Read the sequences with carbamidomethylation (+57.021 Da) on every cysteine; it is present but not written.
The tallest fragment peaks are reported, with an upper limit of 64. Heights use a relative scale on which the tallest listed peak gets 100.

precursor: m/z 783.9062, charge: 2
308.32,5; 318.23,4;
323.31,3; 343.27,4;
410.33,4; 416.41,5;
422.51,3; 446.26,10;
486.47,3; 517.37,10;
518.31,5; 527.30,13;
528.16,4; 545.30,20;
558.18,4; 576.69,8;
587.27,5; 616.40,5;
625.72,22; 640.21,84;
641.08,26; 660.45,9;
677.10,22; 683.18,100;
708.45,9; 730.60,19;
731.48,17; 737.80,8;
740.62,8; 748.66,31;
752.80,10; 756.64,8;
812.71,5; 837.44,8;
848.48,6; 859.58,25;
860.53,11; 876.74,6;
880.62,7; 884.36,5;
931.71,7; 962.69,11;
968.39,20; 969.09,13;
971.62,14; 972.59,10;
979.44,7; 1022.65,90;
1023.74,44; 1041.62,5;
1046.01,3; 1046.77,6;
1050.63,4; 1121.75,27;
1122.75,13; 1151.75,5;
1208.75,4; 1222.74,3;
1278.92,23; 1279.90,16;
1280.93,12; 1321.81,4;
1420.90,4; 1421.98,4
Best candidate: SN[Deamidated]DKVYENVTGLVK
Reliability: strong, 95%
Molecular formula: C68H111N17O25 | Error: +2.6 ppm | Backbone bonds with an ion: 13 of 13 | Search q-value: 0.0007 | Protein match: Focal adhesion kinase 1 (PTK2, Q05397) | Residues: 920-933 | Taxon: Homo sapiens | Neutral mass: 1565.798 Da | Residues whose order the peaks leave open: none
Identified fragments: 416.41 [y4]; 517.37 [y5]; 616.40 [y6]; 730.60 [y7]; 859.58 [y8]; 1022.65 [y9]; 1121.75 [y10]; 625.72 [y11^2]; 683.18 [y12^2]; 740.62 [y13^2]; 318.23 [b3]; 446.26 [b4]; 545.30 [b5]; 708.45 [b6]; 837.44 [b7]; 1050.63 [b9]; 1151.75 [b10]; 1208.75 [b11]; 1321.81 [b12]; 1420.90 [b13]; 527.30 [b5-18]; 528.16 [b5-18 iso1]; 860.53 [y8 iso1]; 1023.74 [y9 iso1]; 1122.75 [y10 iso1]; 1421.98 [b13 iso1]

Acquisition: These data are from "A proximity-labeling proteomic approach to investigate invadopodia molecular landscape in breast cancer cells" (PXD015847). Source species: Homo sapiens. BioID proximity biotinylation was used to map the in-cell neighbours of the invadopodia protein Tks5 in MDA-MB-231 breast cancer cells seeded on gelatin. Biotinylated proteins captured from cells expressing full-length Tks5-BirA*, PX-domain-deleted Tks5-BirA* (short form, not localized to invadopodia) or BirA* alone were compared by label-free quantification, with biological duplicates each injected three times. Conditions of this sample: strain: MDA-MB-231; material: cells; extract: avidin pulldown of biotinylated proteins. Enzymatic digestion was performed using trypsin. Measurements were performed with LTQ Orbitrap Velos as the instrument. Fragment masses are of low resolution, good to about 0.5 m/z.